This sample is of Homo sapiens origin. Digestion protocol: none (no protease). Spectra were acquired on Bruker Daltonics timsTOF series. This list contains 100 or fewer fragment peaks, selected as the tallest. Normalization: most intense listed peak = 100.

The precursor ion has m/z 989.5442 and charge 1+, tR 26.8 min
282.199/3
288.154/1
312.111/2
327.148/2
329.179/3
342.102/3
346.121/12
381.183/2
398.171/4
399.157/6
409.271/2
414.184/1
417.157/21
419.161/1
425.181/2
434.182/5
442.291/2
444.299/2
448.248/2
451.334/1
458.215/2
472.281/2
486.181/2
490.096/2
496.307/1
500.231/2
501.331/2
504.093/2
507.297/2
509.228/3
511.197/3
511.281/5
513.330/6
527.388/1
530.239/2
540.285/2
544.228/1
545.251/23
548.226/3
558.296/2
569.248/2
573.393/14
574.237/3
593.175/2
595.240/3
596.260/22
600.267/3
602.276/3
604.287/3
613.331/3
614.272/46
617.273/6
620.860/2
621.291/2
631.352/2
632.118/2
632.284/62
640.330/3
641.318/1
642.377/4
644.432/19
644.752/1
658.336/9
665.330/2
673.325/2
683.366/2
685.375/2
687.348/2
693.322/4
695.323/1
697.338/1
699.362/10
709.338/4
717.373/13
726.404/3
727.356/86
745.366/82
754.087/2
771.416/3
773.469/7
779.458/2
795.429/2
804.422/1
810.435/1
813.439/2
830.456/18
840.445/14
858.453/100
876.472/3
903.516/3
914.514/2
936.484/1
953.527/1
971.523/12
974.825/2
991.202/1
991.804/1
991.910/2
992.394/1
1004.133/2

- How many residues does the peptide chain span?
  Peptide length = 9 residues.

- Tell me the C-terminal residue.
  Leucine or isoleucine (L/I).

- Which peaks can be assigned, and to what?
  - y5, 573.393
- y6, 644.432
- y7, 773.469
- b3, 346.121
- b4, 417.157
- b5, 545.251
- b6, 632.284
- b7, 745.366
- b8, 858.453
- b6-H2O, 614.272
- b7-H2O, 727.356
- b8-H2O, 840.445
- a6, 604.287
- a7, 717.373
- a8, 830.456
- p-H2O, 971.523
- int(EAK), 329.179
- int(EEAK), 458.215

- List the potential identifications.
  {"SEEAKSILL": "99%"}